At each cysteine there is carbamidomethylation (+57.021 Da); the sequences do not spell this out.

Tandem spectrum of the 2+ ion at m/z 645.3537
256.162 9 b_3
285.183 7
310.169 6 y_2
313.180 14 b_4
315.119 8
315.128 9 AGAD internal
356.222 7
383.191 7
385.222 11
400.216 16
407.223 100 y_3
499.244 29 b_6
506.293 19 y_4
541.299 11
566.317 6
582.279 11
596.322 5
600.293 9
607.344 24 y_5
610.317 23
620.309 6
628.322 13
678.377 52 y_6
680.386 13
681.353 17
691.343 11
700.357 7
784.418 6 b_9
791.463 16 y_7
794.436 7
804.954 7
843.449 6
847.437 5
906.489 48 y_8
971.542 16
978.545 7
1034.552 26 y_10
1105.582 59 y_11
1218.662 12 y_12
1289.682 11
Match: ALAGADIATVPYK (confidence 99%)
Modifications: none; Specificity: one end was not made by the enzyme

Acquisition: For digestion, trypsin was used.